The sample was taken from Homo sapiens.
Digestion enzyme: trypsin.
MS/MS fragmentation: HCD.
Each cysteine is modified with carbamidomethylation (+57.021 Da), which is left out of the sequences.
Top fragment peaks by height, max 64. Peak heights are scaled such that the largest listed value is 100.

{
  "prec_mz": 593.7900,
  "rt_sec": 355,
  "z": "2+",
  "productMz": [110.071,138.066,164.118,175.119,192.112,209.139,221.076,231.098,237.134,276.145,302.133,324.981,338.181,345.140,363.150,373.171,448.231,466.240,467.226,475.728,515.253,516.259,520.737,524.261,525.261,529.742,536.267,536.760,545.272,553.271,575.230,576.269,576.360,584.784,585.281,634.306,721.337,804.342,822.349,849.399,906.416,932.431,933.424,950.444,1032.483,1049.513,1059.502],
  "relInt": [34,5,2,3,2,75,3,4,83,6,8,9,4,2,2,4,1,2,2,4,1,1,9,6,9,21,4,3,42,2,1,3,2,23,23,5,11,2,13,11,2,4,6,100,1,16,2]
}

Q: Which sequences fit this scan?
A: HVTQSGCNRK (very high)

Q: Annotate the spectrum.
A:
* 110.071 = imm(H)
* 209.139 = a2
* 237.134 = b2
* 338.181 = b3
* 448.231 = b4-H2O
* 466.240 = b4
* 475.728 = y8^2+
* 516.259 = y9-H2O^2+
* 520.737 = b9^2+
* 525.261 = y9^2+
* 553.271 = b5
* 584.784 = prec-H2O^2+
* 585.281 = prec-NH3^2+
* 634.306 = y5
* 721.337 = y6
* 849.399 = y7
* 932.431 = y8-H2O
* 933.424 = y8-NH3
* 950.444 = y8
* 1032.483 = y9-NH3
* 1049.513 = y9

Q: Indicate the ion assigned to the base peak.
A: The ion y8 gives the peak at m/z 950.444; it corresponds to the last 8 residues (TQSGCNRK), charge 1+.

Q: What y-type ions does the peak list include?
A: y5, y6, y7, y8 and y9.

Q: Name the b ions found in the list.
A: b2, b3, b4, b5 and b9.